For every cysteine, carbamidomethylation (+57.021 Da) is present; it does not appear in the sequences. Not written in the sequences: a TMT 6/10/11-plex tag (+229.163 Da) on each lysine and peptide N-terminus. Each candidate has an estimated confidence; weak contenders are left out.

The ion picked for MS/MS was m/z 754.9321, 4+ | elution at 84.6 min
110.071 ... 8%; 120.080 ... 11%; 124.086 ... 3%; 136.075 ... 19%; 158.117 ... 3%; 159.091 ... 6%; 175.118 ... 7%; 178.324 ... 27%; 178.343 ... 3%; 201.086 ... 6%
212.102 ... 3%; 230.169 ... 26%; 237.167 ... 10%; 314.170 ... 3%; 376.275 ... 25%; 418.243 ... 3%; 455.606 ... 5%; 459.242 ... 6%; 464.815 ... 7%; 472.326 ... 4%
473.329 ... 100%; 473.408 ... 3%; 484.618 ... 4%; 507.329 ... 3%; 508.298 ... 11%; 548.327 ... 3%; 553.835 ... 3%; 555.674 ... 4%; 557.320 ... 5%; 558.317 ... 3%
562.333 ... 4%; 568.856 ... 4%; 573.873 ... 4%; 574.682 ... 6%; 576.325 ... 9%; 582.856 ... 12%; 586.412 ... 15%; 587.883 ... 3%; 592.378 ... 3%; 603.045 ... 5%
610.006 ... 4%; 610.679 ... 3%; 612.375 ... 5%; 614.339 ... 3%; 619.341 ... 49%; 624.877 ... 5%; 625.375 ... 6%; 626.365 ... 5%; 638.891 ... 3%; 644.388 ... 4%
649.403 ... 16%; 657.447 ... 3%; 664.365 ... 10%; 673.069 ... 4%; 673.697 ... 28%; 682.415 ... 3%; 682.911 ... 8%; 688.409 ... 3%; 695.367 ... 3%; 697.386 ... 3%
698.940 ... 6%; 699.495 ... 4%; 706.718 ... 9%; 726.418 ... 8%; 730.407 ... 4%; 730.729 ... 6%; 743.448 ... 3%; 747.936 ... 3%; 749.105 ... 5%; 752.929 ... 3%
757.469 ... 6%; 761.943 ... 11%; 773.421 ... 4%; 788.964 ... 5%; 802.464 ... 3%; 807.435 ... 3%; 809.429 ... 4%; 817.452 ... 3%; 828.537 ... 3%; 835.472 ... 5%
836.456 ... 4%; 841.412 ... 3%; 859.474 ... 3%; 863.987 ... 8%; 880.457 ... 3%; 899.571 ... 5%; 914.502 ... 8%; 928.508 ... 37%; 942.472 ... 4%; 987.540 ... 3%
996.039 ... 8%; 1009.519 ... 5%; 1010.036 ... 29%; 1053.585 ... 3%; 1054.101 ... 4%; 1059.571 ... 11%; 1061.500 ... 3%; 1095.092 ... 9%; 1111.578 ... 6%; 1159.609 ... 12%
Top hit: NDVAHKQLSAFGEYVAEILPK, near certain, 99%
Modifications: only the fixed ones
Molecular formula: C130[13C]12H225N30[15N]3O38
Intensity explained: 64%
Species: Homo sapiens
Measured neutral mass: 3015.699 Da
Stretches of unproven order: N1-D2, A4-K6
Annotated peaks: 110.071 -> immonium H, 120.080 -> immonium F, 136.075 -> immonium Y, 201.086 -> internal-AE, 230.169 -> intact tag, 237.167 -> y2++, 314.170 -> internal-AEI, 376.275 -> y1, 455.606 -> b8+++, 459.242 -> b2, 473.329 -> y2, 484.618 -> b9+++, 508.298 -> b10+++, 557.320 -> b11+++, 558.317 -> b3, 562.333 -> b6++, 576.325 -> b12+++, 586.412 -> y3, 619.341 -> b13+++, 626.365 -> b7++, 673.697 -> b14+++, 682.911 -> b8++, 699.495 -> y4, 706.718 -> b15+++, 726.418 -> b9++, 730.407 -> b16+++, 747.936 -> y11++, 752.929 -> b10-H2O++, 761.943 -> b10++, 773.421 -> b17+++, 828.537 -> y5, 835.472 -> b11++, 863.987 -> b12++, 899.571 -> y6, 928.508 -> b13++, 1010.036 -> b14++, 1059.571 -> b15++, 1095.092 -> b16++, 1159.609 -> b17++

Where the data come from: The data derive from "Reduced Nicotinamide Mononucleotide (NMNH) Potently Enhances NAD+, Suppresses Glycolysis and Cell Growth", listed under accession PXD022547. Sample source (organism): Homo sapiens. The sample: material: cultured cells. Protease: trypsin. Measured on Orbitrap Fusion Lumos (HCD).